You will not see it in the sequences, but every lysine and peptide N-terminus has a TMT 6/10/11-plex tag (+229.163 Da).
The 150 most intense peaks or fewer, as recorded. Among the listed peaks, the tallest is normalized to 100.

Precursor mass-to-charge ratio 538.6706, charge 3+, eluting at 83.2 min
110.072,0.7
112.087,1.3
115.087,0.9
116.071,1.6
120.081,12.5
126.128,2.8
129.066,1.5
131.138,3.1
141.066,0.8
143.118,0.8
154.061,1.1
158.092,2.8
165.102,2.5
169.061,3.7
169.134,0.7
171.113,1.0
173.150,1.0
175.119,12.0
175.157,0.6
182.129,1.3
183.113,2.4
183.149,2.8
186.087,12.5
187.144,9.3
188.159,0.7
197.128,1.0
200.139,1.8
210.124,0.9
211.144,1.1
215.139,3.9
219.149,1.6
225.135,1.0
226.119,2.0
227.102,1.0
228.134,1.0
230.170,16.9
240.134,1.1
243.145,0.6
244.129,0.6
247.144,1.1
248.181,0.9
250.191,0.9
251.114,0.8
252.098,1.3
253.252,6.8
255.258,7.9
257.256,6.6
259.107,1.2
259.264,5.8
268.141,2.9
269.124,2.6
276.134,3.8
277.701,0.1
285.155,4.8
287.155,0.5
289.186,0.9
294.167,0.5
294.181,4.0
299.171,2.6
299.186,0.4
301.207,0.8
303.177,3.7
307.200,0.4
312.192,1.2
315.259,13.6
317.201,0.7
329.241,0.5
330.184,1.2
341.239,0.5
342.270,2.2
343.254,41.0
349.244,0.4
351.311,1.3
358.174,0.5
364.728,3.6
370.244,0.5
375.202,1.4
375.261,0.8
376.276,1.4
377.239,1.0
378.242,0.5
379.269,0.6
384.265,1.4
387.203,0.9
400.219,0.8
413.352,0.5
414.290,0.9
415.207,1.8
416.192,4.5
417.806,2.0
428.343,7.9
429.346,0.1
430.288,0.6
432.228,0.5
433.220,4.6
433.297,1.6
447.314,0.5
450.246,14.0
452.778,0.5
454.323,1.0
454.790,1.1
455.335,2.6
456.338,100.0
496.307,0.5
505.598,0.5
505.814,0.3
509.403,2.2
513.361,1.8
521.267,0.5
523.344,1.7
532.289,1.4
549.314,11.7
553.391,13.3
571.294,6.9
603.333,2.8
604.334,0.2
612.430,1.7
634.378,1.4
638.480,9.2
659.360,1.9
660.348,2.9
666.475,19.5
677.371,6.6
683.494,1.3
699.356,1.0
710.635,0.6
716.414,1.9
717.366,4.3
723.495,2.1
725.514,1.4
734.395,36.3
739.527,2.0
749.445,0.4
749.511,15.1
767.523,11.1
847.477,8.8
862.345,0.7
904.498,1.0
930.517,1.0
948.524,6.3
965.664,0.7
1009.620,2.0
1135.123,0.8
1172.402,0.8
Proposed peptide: LLPITLGQVFQR (prob. 0.99)
Modified residues: only the fixed ones
Chemical formula: C73[13C]4H129N18[15N]O18
Share of listed intensity explained: 76%
Bond coverage: 11 of 11
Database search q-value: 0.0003
Protein: Plastid-lipid-associated protein 6 (KIW84_063637, A0A9D5A532)
Protein positions: 152-163
Taxon: Pisum sativum
Observed mass: 1612.990 Da
Order not fixed by the main ion series: none
Matched peaks: 112.09 (imm(R-17)), 120.08 (imm(F)), 126.13 (tag reporter), 131.14 (tag reporter), 143.12 (int(LG-28)), 158.09 (y1-17), 171.11 (int(LG)), 175.12 (y1), 183.15 (int(LP-28)), 186.09 (int(GQ)), 187.14 (int(IT-28)), 197.13 (int(IT-18)), 200.14 (int(QV-28)), 211.14 (int(LP)), 215.14 (int(IT)), 219.15 (int(VF-28)), 228.13 (int(QV)), 230.17 (tag ion), 247.14 (int(VF)), 276.13 (int(FQ)), 285.16 (int(GQV)), 294.18 (int(PIT-18)), 299.17 (int(LGQ)), 303.18 (y2), 312.19 (int(PIT)), 315.26 (a1), 343.25 (b1), 375.20 (int(QVF)), 400.22 (int(TLGQ)), 428.34 (a2), 429.35 (a2 13C), 433.22 (y3-17), 450.25 (y3), 456.34 (b2), 532.29 (y4-17), 549.31 (y4), 553.39 (b3), 638.48 (a4), 660.35 (y5-17), 666.48 (b4), 677.37 (y5), 717.37 (y6-17), 734.40 (y6), 739.53 (a5), 749.51 (b5-18), 767.52 (b5), 847.48 (y7), 930.52 (y8-18), 948.52 (y8)

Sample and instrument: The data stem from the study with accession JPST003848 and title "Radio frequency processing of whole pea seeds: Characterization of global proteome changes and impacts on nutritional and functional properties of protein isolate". The material is from Lathyrus oleraceus subsp. oleraceus. Conditions of this sample: material: seed protein isolate. Protein digestion was performed with trypsin. The data come from Q Exactive.